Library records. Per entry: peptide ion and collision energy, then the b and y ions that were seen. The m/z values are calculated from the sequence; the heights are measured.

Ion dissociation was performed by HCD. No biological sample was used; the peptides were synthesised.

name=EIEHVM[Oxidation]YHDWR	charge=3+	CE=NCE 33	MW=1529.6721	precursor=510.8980
175.119   10.0 y_1
243.134   7.0 b_2
307.146   15.0 y_4++
361.198   100.0 y_2
388.677   6.0 y_5++
462.195   6.0 y_6++
476.225   27.0 y_3
509.235   2.0 b_4
511.729   17.0 y_7++
580.259   21.0 y_8++
585.748   2.0 b_9++
613.284   24.0 y_4
644.780   14.0 y_9++
701.322   2.0 y_10++
776.347   12.0 y_5
923.383   8.0 y_6
1022.451   5.0 y_7

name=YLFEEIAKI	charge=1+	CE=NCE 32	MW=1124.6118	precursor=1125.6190
260.197   26.0 y_2
277.155   60.0 b_2
331.234   22.0 y_3
424.223   34.0 b_3
444.318   27.0 y_4
553.266   46.0 b_4
573.361   16.0 y_5
682.308   100.0 b_5
702.403   12.0 y_6
795.392   30.0 b_6
849.472   15.0 y_7
866.429   18.0 b_7

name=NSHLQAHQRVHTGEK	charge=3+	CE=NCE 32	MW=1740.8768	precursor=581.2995
147.113   58.0 y_1
167.092   2.0 y_3++
202.082   7.0 b_2
333.177   17.0 y_3
339.141   31.0 b_3
413.730   2.0 y_7++
434.225   26.0 y_4
452.225   12.0 b_4
477.759   5.0 y_8++
536.773   4.0 b_9++
546.289   24.0 y_9++
571.283   8.0 y_5
580.284   7.0 b_5
581.807   96.0 y_10++
586.308   3.0 b_10++
645.837   50.0 y_11++
651.321   18.0 b_6
654.837   7.0 b_11++
670.352   5.0 y_6
702.379   100.0 y_12++
705.361   2.0 b_12++
733.872   3.0 b_13++
770.908   45.0 y_13++
798.393   14.0 b_14++
814.424   7.0 y_14++
826.453   5.0 y_7
954.512   7.0 y_8
1091.570   3.0 y_9
1162.608   4.0 y_10

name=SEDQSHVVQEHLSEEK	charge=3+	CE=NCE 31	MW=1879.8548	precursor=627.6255
147.113   20.0 y_1
217.082   60.0 b_2
276.155   37.0 y_2
332.109   19.0 b_3
371.690   17.0 y_6++
392.167   4.0 b_7++
405.198   4.0 y_3
460.167   5.0 b_4
492.230   37.0 y_4
500.241   5.0 y_8++
505.731   1.0 b_9++
547.199   4.0 b_5
549.775   14.0 y_9++
599.309   12.0 y_10++
605.314   37.0 y_5
638.781   29.0 b_11++
667.839   34.0 y_11++
684.258   14.0 b_6
695.323   17.0 b_12++
711.355   45.0 y_12++
738.839   11.0 b_13++
742.373   22.0 y_6
775.384   14.0 y_13++
783.327   19.0 b_7
803.361   25.0 b_14++
832.897   100.0 y_14++
867.882   16.0 b_15++
871.416   16.0 y_7
882.395   15.0 b_8
897.419   10.0 y_15++
999.474   17.0 y_8
1010.454   9.0 b_9
1098.543   26.0 y_9
1139.496   13.0 b_10
1197.611   11.0 y_10
1276.555   1.0 b_11

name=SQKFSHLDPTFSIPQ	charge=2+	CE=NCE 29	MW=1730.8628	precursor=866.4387
147.076   9.0 y_1
216.098   2.0 b_2
244.129   100.0 y_2
357.213   2.0 y_3
571.285   1.0 b_10++
644.820   1.0 b_11++
688.336   5.0 b_12++
715.352   1.0 b_6
744.878   1.0 b_13++
828.436   3.0 b_7
943.463   9.0 b_8
1288.632   2.0 b_11
1375.664   3.0 b_12
1488.748   17.0 b_13

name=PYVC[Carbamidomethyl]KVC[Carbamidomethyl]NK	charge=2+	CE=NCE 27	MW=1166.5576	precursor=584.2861
147.113   29.0 y_1
261.123   85.0 b_2
261.156   13.0 y_2
360.192   26.0 b_3
421.186   14.0 y_3
454.228   28.0 y_7++
535.760   40.0 y_8++
648.350   9.0 y_5
808.380   59.0 y_6
907.449   100.0 y_7
1070.512   20.0 y_8

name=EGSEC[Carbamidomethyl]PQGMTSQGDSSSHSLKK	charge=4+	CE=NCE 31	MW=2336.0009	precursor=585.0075
147.113   19.0 y_1
187.071   4.0 b_2
274.103   4.0 b_3
275.208   8.0 y_2
388.292   3.0 y_3
403.146   8.0 b_4
420.877   3.0 y_12+++
437.243   15.0 y_8++
454.560   6.0 y_13+++
475.324   9.0 y_4
494.757   5.0 y_9++
523.267   52.0 y_10++
563.177   27.0 b_5
587.297   35.0 y_11++
592.284   51.0 y_17+++
612.383   4.0 y_5
630.813   73.0 y_12++
645.628   14.0 y_18+++
660.229   5.0 b_6
681.336   100.0 y_13++
699.415   6.0 y_6
746.857   20.0 y_14++
775.367   96.0 y_15++
786.447   4.0 y_7
788.288   4.0 b_7
839.397   4.0 y_16++
845.309   21.0 b_8
873.479   14.0 y_8
887.923   9.0 y_17++
976.350   4.0 b_9
988.506   5.0 y_9
1045.527   22.0 y_10
1173.586   4.0 y_11
1260.618   3.0 y_12

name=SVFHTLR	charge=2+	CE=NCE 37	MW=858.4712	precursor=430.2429
175.119   62.0 y_1
187.108   29.0 b_2
263.658   80.0 y_4++
288.203   20.0 y_2
337.193   14.0 y_5++
389.251   97.0 y_3
471.235   1.0 b_4
526.310   82.0 y_4
673.378   100.0 y_5
772.446   2.0 y_6

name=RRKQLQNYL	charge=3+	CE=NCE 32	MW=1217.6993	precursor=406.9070
132.102   15.0 y_1
285.185   2.0 b_4++
295.165   3.0 y_2
313.210   1.0 b_2
341.727   5.0 b_5++
405.756   22.0 b_6++
462.778   100.0 b_7++
544.310   9.0 b_8++
924.549   2.0 b_7

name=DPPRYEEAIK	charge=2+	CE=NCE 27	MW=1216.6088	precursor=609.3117
147.113   3.0 y_1
551.798   100.0 y_9++
958.427   2.0 b_8
1071.510   1.0 b_9

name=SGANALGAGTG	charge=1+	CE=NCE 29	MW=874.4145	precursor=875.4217
216.098   14.0 b_3
362.167   20.0 y_5
401.178   100.0 b_5
475.251   60.0 y_6
514.262   70.0 b_6
571.283   17.0 b_7
642.321   59.0 b_8
699.342   20.0 b_9
800.390   27.0 b_10

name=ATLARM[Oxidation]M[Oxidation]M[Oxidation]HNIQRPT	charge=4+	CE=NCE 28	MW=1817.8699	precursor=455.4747
173.092   13.0 b_2
217.118   2.0 y_2
373.219   2.0 y_3
433.236   2.0 y_7++
440.207   2.0 b_11+++
488.229   2.0 y_11+++
501.278   10.0 y_4
511.908   31.0 y_12+++
549.602   100.0 y_13+++
583.285   47.0 y_14+++
614.362   7.0 y_5
728.405   6.0 y_6
767.358   1.0 y_12++

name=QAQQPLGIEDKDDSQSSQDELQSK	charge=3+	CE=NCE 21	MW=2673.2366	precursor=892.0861
200.103   6.7 b_2
234.145   6.7 y_2
328.162   20.0 b_3
456.220   13.3 b_4
919.898   20.0 y_16++
934.448   6.7 y_8
1004.951   26.7 y_18++
1021.480   13.3 y_9
1110.019   100.0 y_20++
1174.048   13.3 y_21++
1238.078   13.3 y_22++

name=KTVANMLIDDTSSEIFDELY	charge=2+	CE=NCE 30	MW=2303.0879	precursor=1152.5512
182.081   21.0 y_1
230.150   4.0 b_2
295.165   33.0 y_2
329.218   11.0 b_3
400.255   12.0 b_4
424.208   4.0 y_3
514.298   7.0 b_5
539.235   3.0 y_4
601.808   10.0 b_11++
645.339   36.0 b_6
686.303   12.0 y_5
688.840   3.0 b_13++
753.361   64.0 b_14++
758.423   53.0 b_7
799.387   7.0 y_6
809.903   27.0 b_15++
871.507   100.0 b_8
883.438   12.0 b_16++
940.951   26.0 b_17++
986.534   27.0 b_9
1005.472   24.0 b_18++
1062.014   4.0 b_19++
1101.561   22.0 b_10
1202.609   17.0 b_11
1289.641   13.0 b_12
1376.673   6.0 b_13
1505.715   16.0 b_14